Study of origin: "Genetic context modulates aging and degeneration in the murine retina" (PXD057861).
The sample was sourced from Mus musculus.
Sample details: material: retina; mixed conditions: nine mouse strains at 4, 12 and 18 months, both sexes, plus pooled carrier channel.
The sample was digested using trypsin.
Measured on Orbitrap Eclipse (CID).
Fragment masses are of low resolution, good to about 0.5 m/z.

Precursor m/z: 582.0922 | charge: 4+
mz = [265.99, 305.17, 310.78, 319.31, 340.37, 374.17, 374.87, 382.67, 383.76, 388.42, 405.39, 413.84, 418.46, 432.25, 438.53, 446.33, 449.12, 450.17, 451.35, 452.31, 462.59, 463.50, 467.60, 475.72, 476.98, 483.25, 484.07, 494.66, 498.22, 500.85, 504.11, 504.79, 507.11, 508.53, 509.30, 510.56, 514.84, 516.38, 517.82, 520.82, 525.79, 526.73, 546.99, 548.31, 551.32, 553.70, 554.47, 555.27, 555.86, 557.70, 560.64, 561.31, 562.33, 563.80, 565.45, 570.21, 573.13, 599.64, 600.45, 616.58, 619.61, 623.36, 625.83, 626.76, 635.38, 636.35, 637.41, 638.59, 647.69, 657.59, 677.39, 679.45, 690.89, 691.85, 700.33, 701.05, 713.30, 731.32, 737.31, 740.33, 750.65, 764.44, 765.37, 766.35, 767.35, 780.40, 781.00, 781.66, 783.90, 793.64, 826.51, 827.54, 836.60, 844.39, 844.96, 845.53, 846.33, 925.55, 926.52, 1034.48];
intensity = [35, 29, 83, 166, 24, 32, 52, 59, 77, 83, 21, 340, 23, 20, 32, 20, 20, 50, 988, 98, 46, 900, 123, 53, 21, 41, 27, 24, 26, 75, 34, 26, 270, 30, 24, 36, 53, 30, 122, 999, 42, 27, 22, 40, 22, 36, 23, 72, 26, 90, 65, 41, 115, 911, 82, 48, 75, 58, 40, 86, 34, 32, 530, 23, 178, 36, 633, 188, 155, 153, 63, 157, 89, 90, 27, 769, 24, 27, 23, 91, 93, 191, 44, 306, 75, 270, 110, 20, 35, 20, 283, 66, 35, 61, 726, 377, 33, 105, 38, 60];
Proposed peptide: (tmtpro)-FINFVSDK(tmtpro)EWK(tmtpro)
Confidence in the match: 0.99
Lower-ranked matches: nothing close
Modified residues: a TMTpro tag on the N-terminus, a TMTpro tag on K8 and a TMTpro tag on K11 | Chemical formula: C92[13C]21H172N18[15N]6O27 | Calculated monoisotopic mass: 2324.3350 Da | Intensity explained: 50% | Protein match: Thioredoxin-related transmembrane protein 1 (Tmx1, Q8VBT0) | Location: 123-133 | Species: Mus musculus | Observed mass: 2324.340 Da | Stretches of unproven order: F1-I2, D7-K8
Ions assigned: [(319.31, "y2++"), (413.84, "b4++"), (451.35, "y1"), (463.50, "b5++"), (467.60, "y6+++"), (507.11, "b6++"), (565.45, "b2"), (637.41, "y2"), (638.59, "y2 13C"), (657.59, "y5++"), (679.45, "b3"), (701.05, "y6++"), (750.65, "y7++"), (766.35, "y3"), (767.35, "y3 13C"), (780.40, "b8++"), (826.51, "b4"), (827.54, "b4 13C"), (844.96, "b9++"), (925.55, "b5"), (926.52, "b5 13C")]